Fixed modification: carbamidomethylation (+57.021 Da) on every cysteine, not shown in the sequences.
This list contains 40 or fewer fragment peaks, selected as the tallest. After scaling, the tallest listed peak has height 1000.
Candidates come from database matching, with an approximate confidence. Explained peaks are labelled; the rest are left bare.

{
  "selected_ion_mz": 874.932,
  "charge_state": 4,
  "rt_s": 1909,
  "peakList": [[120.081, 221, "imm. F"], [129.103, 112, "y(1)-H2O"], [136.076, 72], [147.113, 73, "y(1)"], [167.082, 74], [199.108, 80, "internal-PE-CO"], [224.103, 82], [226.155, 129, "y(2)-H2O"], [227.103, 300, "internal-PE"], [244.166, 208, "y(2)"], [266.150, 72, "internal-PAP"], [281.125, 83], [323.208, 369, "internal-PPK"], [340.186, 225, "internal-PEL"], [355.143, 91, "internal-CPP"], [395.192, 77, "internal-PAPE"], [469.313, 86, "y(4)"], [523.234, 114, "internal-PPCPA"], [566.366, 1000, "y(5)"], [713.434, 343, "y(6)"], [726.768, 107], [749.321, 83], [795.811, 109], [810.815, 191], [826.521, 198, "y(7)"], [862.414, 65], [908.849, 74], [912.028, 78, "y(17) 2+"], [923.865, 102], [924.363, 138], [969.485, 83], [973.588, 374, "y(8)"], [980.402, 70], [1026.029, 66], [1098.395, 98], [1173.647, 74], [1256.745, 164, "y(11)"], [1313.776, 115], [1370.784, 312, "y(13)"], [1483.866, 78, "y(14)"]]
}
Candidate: SCDK[Hex]THTCPPCPAPELLGGPSVFLFPPKPK
Est. probability: 40%
Could also be: none

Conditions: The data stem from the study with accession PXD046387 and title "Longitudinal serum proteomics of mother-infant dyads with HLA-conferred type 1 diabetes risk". Sample origin: Homo sapiens. Sample details: material: serum; clinical group: HLA-conferred type 1 diabetes risk. Protease: trypsin. Mass spectrometer Q Exactive HF, fragmentation HCD.